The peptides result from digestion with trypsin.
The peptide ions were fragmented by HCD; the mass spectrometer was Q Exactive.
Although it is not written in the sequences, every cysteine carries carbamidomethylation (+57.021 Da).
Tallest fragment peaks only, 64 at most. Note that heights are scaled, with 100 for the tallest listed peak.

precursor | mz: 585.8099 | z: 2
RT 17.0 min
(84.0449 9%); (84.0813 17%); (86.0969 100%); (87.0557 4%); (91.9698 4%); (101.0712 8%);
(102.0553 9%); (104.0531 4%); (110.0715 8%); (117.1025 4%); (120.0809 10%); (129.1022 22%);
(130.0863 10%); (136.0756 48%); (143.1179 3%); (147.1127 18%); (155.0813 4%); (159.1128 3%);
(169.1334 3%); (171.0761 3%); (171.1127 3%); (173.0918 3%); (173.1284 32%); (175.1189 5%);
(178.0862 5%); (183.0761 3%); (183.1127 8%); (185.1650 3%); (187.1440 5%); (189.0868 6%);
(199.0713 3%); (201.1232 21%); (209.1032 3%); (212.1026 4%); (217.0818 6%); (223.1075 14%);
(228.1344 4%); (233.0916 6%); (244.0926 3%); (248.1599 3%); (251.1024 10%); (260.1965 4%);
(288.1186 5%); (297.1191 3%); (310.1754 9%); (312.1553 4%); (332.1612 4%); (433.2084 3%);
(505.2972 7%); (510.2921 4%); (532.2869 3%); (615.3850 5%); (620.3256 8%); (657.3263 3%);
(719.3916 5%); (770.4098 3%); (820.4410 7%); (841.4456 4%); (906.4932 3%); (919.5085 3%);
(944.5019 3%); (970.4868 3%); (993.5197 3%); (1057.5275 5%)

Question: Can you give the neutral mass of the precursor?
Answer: 1169.605 Da, from (m/z − 1.00728) × 2.

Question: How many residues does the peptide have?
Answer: The peptide is 10 residues long.

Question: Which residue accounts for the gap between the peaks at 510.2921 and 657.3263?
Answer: Spacing 147.0342 -> methionine (M) with oxidation, residue mass 147.0354.

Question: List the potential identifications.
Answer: ISEALM(+15.99)TVYK [high]

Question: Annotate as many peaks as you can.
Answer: 84.0449 (immonium E-H2O); 84.0813 (immonium K-NH3); 86.0969 (immonium L/I); 102.0553 (immonium E); 104.0531 (immonium M); 129.1022 (y1-H2O); 130.0863 (y1-NH3); 136.0756 (immonium Y); 147.1127 (y1); 173.1284 (a2); 183.1127 (b2-H2O); 189.0868 (internal-SE-CO); 199.0713 (internal-SE-H2O); 201.1232 (b2); 217.0818 (internal-SE); 288.1186 (internal-SEA); 310.1754 (y2); 312.1553 (b3-H2O); 332.1612 (internal-ALM(+15.99)); 433.2084 (internal-ALM(+15.99)T); 510.2921 (y4); 657.3263 (y5); 770.4098 (y6); 841.4456 (y7); 906.4932 (y8-CH4SO); 970.4868 (y8); 993.5197 (y9-CH4SO); 1057.5275 (y9)

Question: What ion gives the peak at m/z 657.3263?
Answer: The annotation at m/z 657.3263 is y5, which stands for the last 5 residues (MTVYK), charge 1+.

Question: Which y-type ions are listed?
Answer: y1, y2, y4, y5, y6, y7, y8 and y9.

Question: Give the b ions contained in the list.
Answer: b2.